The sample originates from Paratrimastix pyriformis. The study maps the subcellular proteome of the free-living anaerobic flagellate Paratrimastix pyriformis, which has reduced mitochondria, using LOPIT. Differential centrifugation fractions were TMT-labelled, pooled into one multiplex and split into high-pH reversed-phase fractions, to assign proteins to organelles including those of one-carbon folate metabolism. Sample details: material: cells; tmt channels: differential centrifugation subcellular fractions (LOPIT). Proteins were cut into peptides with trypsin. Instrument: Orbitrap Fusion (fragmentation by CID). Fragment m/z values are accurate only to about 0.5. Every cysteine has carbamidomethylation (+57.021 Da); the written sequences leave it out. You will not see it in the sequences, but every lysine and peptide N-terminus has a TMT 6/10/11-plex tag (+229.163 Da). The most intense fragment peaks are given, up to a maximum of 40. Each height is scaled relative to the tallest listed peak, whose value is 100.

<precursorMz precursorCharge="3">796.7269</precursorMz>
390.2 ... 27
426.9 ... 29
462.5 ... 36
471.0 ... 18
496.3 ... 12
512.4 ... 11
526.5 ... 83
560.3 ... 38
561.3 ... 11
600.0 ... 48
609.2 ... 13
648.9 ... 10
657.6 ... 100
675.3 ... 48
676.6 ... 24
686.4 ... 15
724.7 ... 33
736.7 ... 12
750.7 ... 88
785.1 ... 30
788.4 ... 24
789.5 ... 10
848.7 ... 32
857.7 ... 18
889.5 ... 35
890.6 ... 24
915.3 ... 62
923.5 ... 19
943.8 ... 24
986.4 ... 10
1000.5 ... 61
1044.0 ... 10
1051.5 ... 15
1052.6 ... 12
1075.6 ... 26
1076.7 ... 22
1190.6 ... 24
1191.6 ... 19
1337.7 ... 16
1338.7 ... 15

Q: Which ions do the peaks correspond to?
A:
y(3): 390.2
y(5): 560.3
y(6): 675.3
y(7): 788.4
y(8): 889.5
y(10): 1075.6
y(11): 1190.6
y(12): 1337.7
b(2): 496.3
b(5)^2+: 426.9
b(6): 923.5
b(6)^2+: 462.5
b(7): 1051.5
b(7)^2+: 526.5
b(8)^2+: 600.0
b(9)^2+: 657.6
b(11)^2+: 750.7
b(13)^2+: 857.7
b(14)^2+: 915.3
b(15)^2+: 943.8
b(16)^2+: 1000.5
b(17)^2+: 1044.0
y(5) iso1: 561.3
y(7) iso1: 789.5
b(7) iso1: 1052.6
y(10) iso1: 1076.7
y(11) iso1: 1191.6
y(12) iso1: 1338.7

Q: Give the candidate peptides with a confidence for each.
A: EHIDQAQFDGETLDGLSQR (0.99)

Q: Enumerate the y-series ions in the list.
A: y3, y5, y6, y7, y8, y10, y11 and y12.